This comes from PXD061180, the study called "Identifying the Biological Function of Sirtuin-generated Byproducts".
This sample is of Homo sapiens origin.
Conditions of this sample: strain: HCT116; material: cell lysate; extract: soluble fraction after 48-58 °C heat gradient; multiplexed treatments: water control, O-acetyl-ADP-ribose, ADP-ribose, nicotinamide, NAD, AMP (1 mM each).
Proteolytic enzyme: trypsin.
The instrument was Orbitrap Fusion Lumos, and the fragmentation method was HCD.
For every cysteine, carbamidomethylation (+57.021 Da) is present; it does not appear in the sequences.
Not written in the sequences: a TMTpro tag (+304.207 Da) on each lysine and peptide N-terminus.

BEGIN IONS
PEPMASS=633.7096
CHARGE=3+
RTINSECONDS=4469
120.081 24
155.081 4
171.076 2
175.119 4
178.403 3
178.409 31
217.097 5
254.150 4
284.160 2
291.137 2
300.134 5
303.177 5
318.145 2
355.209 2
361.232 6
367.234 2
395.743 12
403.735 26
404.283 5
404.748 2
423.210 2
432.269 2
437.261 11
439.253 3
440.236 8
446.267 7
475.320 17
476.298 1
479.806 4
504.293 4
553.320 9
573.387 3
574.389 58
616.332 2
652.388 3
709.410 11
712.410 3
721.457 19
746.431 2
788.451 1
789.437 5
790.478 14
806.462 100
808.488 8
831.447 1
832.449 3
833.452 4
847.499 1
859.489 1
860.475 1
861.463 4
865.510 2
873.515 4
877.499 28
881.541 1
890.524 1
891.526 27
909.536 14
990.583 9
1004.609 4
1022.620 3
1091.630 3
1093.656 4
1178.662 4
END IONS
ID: VAVFSTLAPGVLHGAR, 99%
Mods: only the fixed ones; Mass error: +0.4 ppm; From protein: Integrator complex assembly factor WDR73 (WDR73, Q6P4I2); Location: 139-154; Precursor neutral mass: 1898.107 Da
Fragment ions: imm F 120.08, int. PG 155.08, y1+ 175.12, int. PGV 254.15, y3+ 303.18, y7++ 355.21, int. PGVL 367.23, y8++ 403.74, b1+ 404.28, y4-NH3+ 423.21, y9++ 439.25, y4+ 440.24, b2+ 475.32, int. PGVLH 504.29, y5+ 553.32, b3+ 574.39, y6+ 652.39, y7+ 709.41, b4+ 721.46, y8-NH3+ 789.44, b5-H2O+ 790.48, y8+ 806.46, b5+ 808.49, y9-NH3+ 860.48, y9+ 877.50, a6+ 881.54, b6-H2O+ 891.53, b6+ 909.54, y10+ 990.58, b7-H2O+ 1004.61, b7+ 1022.62, y11+ 1091.63, b8+ 1093.66, y12+ 1178.66